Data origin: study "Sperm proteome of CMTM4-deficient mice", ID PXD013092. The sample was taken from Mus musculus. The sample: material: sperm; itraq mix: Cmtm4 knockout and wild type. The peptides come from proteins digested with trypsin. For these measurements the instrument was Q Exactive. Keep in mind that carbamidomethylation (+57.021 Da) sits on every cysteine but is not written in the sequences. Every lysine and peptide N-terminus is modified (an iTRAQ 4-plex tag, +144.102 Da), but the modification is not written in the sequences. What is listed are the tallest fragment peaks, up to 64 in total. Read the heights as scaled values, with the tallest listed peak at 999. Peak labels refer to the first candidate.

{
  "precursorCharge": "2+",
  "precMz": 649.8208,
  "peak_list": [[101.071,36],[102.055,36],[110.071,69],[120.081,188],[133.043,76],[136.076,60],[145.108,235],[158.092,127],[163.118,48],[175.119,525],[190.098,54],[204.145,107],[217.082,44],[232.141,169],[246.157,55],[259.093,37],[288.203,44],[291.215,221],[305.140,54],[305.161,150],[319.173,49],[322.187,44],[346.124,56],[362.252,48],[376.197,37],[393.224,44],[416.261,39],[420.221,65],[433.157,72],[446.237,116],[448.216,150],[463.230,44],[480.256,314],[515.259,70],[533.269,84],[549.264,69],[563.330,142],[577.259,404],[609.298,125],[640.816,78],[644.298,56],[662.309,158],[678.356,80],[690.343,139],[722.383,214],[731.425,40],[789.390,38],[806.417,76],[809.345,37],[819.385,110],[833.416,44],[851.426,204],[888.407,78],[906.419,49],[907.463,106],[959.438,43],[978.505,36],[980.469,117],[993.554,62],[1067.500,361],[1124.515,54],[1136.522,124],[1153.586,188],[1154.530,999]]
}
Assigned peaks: {"102.055": "imm. E", "120.081": "imm. F", "145.108": "intact tag", "158.092": "y1-NH3", "175.119": "y1", "204.145": "a1", "217.082": "internal SE", "232.141": "b1", "259.093": "internal EE", "305.161": "y2-NH3", "319.173": "b2", "322.187": "y2", "346.124": "internal SEE", "376.197": "y3-NH3", "393.224": "y3", "420.221": "a3", "448.216": "b3", "463.230": "y4-NH3", "480.256": "y4", "549.264": "a4", "577.259": "b4", "609.298": "y5", "640.816": "precursor-H2O++", "690.343": "b5", "722.383": "y6", "819.385": "b6", "833.416": "y7-H2O", "851.426": "y7", "888.407": "b7-H2O", "906.419": "b7", "959.438": "b8-H2O", "980.469": "y8", "1067.500": "y9", "1124.515": "b9"}
Potential peptides:
#1 SSEEIESAFR [0.99]
Modified residues: only the fixed ones
Explained intensity: 58%
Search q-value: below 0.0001
Protein match: Spectrin alpha chain, non-erythrocytic 1 (Sptan1, P16546)
Protein's organism: Mus musculus
Precursor neutral mass: 1297.627 Da